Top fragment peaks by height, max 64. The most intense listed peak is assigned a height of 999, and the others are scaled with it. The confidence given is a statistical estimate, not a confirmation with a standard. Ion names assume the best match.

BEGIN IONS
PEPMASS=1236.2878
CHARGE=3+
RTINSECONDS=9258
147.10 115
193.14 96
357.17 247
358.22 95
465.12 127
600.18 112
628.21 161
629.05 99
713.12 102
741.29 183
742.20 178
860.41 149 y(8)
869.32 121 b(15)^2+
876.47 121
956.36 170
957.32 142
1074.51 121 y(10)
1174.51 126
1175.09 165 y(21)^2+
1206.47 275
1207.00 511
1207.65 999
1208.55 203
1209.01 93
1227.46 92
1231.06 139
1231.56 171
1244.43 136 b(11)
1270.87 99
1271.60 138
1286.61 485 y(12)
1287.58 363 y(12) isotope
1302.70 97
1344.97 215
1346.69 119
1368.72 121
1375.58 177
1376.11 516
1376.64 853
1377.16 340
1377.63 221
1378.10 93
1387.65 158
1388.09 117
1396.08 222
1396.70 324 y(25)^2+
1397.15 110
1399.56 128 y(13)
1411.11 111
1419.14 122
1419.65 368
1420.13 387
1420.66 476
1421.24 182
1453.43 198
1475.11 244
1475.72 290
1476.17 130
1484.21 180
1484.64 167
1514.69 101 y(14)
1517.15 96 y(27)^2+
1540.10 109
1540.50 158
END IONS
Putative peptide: EIGNC[+57.0215]TQITNLDLQHNDLLDLPDTIGNLSSLNR
P(correct): 85%
Other candidates: something unlisted, probability 15%
Modifications: carbamidomethylation on C5 | Molecular formula: C155H256N46O57S | Monoisotopic mass: 3705.8268 Da | Mass error: +4.0 ppm | Share of listed intensity explained: 16% | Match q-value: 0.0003 | Species: Mus musculus | Measured neutral mass: 3705.842 Da | Residues whose order the peaks leave open: E1-T6, Q7-I8, T9-L11, L13-H15, N16-L19, P22-D23, T24-I25, G26-R33

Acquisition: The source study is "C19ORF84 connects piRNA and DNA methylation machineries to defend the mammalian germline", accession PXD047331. Species of origin: Mus musculus. The study examines how the piRNA pathway directs DNA methylation of young transposons in the male mouse germline, identifying C19ORF84 as a partner of SPOCD1 that links it to the de novo methylation machinery. Immunoprecipitation-mass spectrometry of tagged germline proteins was used to define interactors; this run is an HA-tagged DNMT3L pull-down. For digestion, trypsin was used. Fragmentation: HCD; instrument: Orbitrap Fusion Lumos. Low-resolution MS/MS; allow 0.5 m/z on fragment masses.